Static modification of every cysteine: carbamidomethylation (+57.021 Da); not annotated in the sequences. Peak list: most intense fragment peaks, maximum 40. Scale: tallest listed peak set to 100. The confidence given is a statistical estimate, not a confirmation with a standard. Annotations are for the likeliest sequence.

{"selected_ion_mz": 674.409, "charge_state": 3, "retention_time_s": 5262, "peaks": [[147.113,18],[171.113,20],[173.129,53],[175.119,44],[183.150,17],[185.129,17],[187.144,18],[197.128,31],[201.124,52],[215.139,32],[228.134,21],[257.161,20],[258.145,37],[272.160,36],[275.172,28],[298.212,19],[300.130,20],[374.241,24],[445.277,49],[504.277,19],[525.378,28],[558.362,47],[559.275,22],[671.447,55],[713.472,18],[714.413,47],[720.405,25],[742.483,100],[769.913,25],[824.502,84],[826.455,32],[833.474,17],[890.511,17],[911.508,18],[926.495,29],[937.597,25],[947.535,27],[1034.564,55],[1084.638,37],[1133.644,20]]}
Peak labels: 147.113 is y1 +K, 275.172 is y2 +Q, 374.241 is y3 +V, 445.277 is y4 +A, 558.362 is y5 +L, 671.447 is y6 +L, 742.483 is y7 +A, 1084.638 is y11, 525.378 is b5, 824.502 is b9, 257.161 is y2-H2O, 258.145 is y2-NH3, 171.113 is internal IG, 185.129 is internal LA, 228.134 is internal VQ, 298.212 is internal LAL, 300.130 is internal GGGQ
Proposed peptide: KIGLIGGGQIGGN(deam)LALLAVQK [very likely]
Chemical formula: C91H161N25O26
Taxon: Myxococcus xanthus

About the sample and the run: The sample was prepared from Myxococcus xanthus DK 1622. The sample: strain: DK1622 derivative. The proteins underwent trypsin digestion. Recorded on Q Exactive.